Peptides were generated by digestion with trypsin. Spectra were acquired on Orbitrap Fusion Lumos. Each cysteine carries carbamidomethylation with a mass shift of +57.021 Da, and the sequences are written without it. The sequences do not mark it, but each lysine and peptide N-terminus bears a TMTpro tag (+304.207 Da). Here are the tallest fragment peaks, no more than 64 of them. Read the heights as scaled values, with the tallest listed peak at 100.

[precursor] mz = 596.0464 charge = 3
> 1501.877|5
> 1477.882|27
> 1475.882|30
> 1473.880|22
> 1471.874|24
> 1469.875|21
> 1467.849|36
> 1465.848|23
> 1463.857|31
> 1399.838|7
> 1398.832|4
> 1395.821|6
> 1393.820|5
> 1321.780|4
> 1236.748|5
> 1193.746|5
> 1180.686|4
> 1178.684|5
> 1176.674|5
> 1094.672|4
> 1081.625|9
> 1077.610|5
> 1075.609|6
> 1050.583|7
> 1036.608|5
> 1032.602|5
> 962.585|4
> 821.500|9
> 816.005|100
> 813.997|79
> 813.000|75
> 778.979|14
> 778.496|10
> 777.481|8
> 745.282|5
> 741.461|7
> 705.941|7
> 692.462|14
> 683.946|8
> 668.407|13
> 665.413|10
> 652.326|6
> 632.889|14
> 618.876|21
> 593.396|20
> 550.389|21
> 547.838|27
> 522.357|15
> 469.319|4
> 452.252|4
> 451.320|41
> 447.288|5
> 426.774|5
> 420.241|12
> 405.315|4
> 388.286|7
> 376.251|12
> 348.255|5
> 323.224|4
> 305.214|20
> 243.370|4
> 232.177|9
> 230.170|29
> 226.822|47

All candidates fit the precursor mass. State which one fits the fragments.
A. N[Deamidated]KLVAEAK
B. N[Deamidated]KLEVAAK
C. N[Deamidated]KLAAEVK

B
Matched fragment ions of the b and y series: 8 for A, 13 for B and 9 for C.

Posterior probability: 99%
Marked peaks:
451.320	y1
522.357	y2
593.396	y3
692.462	y4
821.500	y5
683.946	y7²⁺
420.241	b1
426.774	b2²⁺
1094.672	b4
547.838	b4²⁺
1193.746	b5
632.889	b6²⁺
668.407	b7²⁺
305.214	cleaved tag